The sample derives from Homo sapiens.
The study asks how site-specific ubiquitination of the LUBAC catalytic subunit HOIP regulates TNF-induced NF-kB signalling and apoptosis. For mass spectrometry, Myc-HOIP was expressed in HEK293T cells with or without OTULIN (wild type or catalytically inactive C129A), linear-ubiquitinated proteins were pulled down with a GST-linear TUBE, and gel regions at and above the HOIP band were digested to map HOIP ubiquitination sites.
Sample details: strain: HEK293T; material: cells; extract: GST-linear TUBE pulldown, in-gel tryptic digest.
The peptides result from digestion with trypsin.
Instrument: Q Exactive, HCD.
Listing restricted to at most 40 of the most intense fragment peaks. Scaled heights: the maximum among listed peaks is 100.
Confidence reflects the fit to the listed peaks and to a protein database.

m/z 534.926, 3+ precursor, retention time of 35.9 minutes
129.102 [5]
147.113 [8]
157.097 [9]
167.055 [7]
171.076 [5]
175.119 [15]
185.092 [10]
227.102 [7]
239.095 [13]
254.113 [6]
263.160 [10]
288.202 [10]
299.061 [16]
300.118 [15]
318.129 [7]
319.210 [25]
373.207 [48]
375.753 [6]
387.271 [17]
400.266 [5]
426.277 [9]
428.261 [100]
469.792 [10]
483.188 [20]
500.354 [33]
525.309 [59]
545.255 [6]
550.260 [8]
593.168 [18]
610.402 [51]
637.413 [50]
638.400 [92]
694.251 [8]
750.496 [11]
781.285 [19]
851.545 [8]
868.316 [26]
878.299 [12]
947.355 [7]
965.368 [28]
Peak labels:
147.113  y1+ +K
373.207  y3+ +PE
545.255  y5+ +GD
694.251  y6+ +C[+45.9877]
781.285  y7+ +S
868.316  y8+ +S
965.368  y9+ +P
483.188  y9++
428.261  b4+
525.309  b5+ +P
263.160  b5++
638.400  b6+ +L
129.102  y1-H2O+
947.355  y9-H2O+
400.266  a4+
610.402  a6+
157.097  internal PS-CO
185.092  internal PS
227.102  internal PE
593.168  internal PSSC[+45.9877]GD
Proposed sequence: RLSAPLPSSC[+45.9877]GDPEK (prob. 90%)
Source protein: E3 ubiquitin-protein ligase RNF31 (RNF31, Q96EP0)
Residues: 464-478
Protein's organism: Homo sapiens
Precursor neutral mass: 1601.756 Da